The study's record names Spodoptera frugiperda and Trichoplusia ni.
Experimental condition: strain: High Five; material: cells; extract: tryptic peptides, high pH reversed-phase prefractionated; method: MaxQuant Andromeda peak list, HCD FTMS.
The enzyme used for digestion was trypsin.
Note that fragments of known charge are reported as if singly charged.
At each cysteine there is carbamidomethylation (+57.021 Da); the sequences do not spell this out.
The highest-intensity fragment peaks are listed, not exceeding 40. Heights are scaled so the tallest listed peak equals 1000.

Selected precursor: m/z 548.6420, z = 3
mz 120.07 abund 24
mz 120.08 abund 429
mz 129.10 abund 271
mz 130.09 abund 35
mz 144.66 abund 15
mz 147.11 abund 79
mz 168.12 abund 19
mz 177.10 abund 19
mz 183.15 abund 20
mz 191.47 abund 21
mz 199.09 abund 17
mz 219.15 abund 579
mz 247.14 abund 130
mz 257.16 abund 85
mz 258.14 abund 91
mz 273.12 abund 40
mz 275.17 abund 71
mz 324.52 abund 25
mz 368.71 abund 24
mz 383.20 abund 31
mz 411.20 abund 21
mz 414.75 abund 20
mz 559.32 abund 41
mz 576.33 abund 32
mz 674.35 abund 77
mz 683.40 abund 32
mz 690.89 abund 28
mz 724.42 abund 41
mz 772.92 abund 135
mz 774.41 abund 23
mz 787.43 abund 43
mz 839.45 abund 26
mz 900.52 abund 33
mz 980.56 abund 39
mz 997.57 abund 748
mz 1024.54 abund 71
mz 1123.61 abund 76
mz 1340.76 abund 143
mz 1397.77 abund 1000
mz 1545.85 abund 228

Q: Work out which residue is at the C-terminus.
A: K = lysine.

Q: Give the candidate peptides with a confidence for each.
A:
- VFGGGTKPLLDANVQK: 99%

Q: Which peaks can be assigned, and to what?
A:
| m/z | ion |
|---|---|
| 120.08 | imm. F |
| 129.10 | y1-H2O |
| 130.09 | y1-NH3 |
| 147.11 | y1 |
| 219.15 | a2 |
| 247.14 | b2 |
| 257.16 | y2-H2O |
| 258.14 | y2-NH3 |
| 273.12 | internal GGGT |
| 275.17 | y2 |
| 559.32 | y5 |
| 674.35 | y6 |
| 690.89 | y14-NH3++ |
| 772.92 | y15++ |
| 787.43 | y7 |
| 900.52 | y8 |
| 980.56 | y9-NH3 |
| 997.57 | y9 |
| 1340.76 | y13 |
| 1397.77 | y14 |